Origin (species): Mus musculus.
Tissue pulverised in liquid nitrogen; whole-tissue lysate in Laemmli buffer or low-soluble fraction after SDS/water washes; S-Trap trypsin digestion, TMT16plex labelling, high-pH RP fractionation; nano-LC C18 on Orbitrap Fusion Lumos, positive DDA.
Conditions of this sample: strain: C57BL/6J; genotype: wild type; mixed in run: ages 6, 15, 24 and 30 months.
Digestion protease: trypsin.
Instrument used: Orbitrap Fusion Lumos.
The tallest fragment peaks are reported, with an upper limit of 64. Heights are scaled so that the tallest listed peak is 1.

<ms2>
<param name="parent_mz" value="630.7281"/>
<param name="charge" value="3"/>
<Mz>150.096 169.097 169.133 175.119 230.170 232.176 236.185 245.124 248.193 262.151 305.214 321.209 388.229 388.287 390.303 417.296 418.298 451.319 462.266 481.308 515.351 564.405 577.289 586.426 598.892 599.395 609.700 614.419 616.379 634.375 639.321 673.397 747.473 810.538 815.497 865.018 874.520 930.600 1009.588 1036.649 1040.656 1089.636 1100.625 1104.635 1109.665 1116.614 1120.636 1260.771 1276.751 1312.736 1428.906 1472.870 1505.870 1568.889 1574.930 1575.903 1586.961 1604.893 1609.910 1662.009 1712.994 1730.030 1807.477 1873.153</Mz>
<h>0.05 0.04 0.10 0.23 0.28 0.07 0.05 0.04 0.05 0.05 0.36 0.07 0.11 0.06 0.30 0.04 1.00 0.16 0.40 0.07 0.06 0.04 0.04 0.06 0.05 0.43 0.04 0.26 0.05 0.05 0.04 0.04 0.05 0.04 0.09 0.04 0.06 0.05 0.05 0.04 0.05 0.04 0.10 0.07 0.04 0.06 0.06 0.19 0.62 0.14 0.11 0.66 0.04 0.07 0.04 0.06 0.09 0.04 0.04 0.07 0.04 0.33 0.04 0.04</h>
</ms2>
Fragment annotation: [(175.119, "y1"), (262.151, "y2"), (462.266, "y4"), (577.289, "y5"), (1009.588, "y6"), (1276.751, "y9"), (1472.870, "y11"), (418.298, "b1"), (515.351, "b2"), (614.419, "b3"), (1428.906, "b8"), (245.124, "y2-NH3"), (390.303, "a1"), (586.426, "a3"), (169.097, "PA internal"), (815.497, "PAVK[+304.2071]D internal"), (305.214, "cleaved tag")]
Candidate peptides:
* [+304.2071]-LPVPAVK[+304.2071]DTVSR (prob. 0.99)
Modified residues: a TMTpro tag on the N-terminus and a TMTpro tag on K7; Formula: C73[13C]14H150N18[15N]4O23; Precursor mass error: +1.6 ppm; Explained intensity: 54%; Cleavages seen: 8 of 11; Neutral mass: 1889.162 Da